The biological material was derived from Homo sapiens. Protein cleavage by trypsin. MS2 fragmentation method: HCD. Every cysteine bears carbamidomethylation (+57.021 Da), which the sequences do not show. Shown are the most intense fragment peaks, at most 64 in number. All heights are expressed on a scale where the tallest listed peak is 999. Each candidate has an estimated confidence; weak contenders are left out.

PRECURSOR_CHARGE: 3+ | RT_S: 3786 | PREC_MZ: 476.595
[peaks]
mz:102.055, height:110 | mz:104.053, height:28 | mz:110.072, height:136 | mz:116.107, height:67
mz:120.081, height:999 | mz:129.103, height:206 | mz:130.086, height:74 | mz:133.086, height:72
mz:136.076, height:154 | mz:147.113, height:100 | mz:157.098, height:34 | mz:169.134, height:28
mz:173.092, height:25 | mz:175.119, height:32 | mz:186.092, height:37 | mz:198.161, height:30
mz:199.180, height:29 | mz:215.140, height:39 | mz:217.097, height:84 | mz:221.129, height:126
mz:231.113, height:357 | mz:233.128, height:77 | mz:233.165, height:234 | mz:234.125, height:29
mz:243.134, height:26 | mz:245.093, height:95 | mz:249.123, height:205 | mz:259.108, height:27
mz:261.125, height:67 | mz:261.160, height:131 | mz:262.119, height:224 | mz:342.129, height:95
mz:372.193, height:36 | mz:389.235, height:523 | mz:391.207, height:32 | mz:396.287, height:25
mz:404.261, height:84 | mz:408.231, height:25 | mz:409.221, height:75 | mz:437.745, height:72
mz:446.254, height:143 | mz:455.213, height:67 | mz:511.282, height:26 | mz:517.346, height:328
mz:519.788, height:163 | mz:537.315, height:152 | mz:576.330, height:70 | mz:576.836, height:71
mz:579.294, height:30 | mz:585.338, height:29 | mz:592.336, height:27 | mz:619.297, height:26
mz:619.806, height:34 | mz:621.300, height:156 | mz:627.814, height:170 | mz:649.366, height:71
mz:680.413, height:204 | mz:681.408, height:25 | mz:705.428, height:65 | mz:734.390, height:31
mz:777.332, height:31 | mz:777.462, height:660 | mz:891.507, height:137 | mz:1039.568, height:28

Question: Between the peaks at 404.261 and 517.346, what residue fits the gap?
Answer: Spacing 113.085 -> leucine or isoleucine (L/I), residue mass 113.084.

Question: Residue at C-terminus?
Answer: Lysine, written K.

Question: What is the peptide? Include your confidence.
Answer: EFLFNPYLTRK (prob. 99%)

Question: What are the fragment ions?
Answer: 147.113 is y1, 404.261 is y3, 517.346 is y4, 680.413 is y5, 777.462 is y6, 389.235 is y6++, 891.507 is y7, 446.254 is y7++, 519.788 is y8++, 576.330 is y9++, 129.103 is y1-H2O, 130.086 is y1-NH3, 437.745 is y7-NH3++, 511.282 is y8-NH3++, 259.108 is b2-H2O, 372.193 is b3-H2O, 102.055 is a1, 249.123 is a2, 215.140 is internal LT, 233.128 is internal PY-CO, 233.165 is internal FL-CO, 234.125 is internal FN-CO, 261.125 is internal PY, 261.160 is internal FL, 262.119 is internal FN, 408.231 is internal FLF, 120.081 is imm F, 136.076 is imm Y, 576.836 is y9++ 13C

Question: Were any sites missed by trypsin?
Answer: It contains 1, located after R10.

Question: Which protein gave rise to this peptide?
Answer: Homeobox protein Hox-C8 (HOXC8, P31273), residues 167 to 177 (other genes whose proteins hold it: 2).

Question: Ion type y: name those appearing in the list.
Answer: y1, y3, y4, y5, y6, y7, y8 and y9.